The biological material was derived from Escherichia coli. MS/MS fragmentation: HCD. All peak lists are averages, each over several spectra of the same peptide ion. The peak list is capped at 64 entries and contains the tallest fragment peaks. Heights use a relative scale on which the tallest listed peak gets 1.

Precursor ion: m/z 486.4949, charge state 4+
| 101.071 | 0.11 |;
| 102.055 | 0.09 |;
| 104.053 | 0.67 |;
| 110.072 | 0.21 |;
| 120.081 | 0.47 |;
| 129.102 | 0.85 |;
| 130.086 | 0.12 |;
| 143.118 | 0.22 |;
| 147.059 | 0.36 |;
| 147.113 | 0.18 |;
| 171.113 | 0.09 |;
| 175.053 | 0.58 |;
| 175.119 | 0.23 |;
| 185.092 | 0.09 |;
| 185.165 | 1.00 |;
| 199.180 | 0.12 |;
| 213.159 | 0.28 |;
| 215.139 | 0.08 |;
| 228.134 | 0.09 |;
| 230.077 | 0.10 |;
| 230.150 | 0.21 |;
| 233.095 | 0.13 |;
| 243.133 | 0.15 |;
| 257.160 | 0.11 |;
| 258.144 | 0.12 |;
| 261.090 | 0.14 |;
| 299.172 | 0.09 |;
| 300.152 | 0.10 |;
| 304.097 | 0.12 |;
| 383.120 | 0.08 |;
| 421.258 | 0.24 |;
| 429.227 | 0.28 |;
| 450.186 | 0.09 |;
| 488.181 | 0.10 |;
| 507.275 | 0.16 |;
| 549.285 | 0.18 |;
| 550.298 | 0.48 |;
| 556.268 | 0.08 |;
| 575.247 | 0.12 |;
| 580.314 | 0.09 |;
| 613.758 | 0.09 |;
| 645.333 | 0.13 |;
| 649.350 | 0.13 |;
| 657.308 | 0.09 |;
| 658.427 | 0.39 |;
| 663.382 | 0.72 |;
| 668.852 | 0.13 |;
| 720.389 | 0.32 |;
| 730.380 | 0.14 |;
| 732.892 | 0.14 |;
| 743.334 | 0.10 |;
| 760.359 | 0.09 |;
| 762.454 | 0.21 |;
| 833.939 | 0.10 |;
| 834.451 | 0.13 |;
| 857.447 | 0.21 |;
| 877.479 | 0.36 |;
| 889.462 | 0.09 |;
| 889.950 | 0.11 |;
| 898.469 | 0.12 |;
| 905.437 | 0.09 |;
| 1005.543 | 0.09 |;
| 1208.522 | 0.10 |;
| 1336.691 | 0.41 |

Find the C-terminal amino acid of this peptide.
Arginine, written R.

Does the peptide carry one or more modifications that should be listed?
Yes, it is modified: oxidation on M1.

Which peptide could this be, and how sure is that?
M(+15.99)ETTKPSFQDVLEFVR (confidence 0.99)

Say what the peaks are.
175.119: y1 | 421.258: y3 | 550.298: y4 | 663.382: y5 | 762.454: y6 | 877.479: y7 | 1005.543: y8 | 1336.691: y11 | 668.852: y11^2 | 732.892: y12^2 | 833.939: y14^2 | 898.469: y15^2 | 257.160: y2-NH3 | 889.462: y15-H2O^2 | 889.950: y15-NH3^2 | 575.247: int. PSFQD | 101.071: Q immonium | 102.055: E immonium | 104.053: M immonium | 120.081: F immonium | 834.451: y14^2+i

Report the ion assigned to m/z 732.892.
m/z 732.892 = y12^2; the last 12 residues (KPSFQDVLEFVR), charge 2+.

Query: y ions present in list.
y1, y3, y4, y5, y6, y7, y8, y11, y12, y14 and y15.

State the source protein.
Pole-localizer protein TmaR (tmaR, P0A8M6), residues 1 to 16.